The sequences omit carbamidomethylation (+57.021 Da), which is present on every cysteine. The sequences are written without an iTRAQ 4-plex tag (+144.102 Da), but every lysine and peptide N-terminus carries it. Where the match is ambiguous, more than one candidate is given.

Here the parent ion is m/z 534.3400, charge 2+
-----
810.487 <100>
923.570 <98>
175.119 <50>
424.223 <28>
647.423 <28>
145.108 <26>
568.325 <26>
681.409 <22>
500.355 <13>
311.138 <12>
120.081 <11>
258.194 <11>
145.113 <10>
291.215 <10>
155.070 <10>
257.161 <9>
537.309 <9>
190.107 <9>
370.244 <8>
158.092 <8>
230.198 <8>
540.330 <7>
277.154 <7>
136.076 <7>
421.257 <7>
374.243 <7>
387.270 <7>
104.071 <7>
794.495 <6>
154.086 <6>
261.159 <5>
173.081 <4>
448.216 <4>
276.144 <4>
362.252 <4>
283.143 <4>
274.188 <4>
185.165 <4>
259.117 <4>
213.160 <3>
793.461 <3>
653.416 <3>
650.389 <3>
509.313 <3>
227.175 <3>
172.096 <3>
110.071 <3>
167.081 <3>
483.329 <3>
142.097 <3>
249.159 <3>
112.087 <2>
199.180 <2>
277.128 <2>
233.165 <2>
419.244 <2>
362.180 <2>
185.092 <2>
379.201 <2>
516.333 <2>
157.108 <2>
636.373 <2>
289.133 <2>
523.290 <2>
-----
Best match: IYFLLVR
ID confidence: 0.99
Competing matches: nothing close
Modified residues: only the fixed ones
Calculated monoisotopic mass: 1066.6661 Da
Mass error: -0.6 ppm
Share of listed intensity explained: 68%
Backbone bonds with an ion: 6 of 6
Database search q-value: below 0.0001
Order not fixed by the main ion series: none
Ions assigned: 810.487 = y6 | 175.119 = y1 | 424.223 = int. YFL | 647.423 = y5 | 145.108 = intact tag | 568.325 = b3 | 681.409 = b4 | 500.355 = y4 | 311.138 = int. YF | 120.081 = F immonium | 258.194 = b1 | 257.161 = y2-NH3 | 537.309 = int. YFLL | 370.244 = y3-NH3 | 158.092 = y1-NH3 | 230.198 = a1 | 540.330 = a3 | 136.076 = Y immonium | 421.257 = b2 | 374.243 = int. FLL | 387.270 = y3 | 794.495 = b5 | 261.159 = int. FL | 283.143 = int. YF-CO | 274.188 = y2 | 185.165 = int. LV-CO | 213.160 = int. LV | 793.461 = y6-NH3 | 653.416 = a4 | 227.175 = int. LL | 483.329 = y4-NH3 | 112.087 = R-NH3 immonium | 199.180 = int. LL-CO | 233.165 = int. FL-CO | 157.108 = y1-H2O

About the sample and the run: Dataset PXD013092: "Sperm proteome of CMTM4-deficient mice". The sample originates from Mus musculus. Protease: trypsin. The mass spectrometer used for acquisition was Q Exactive.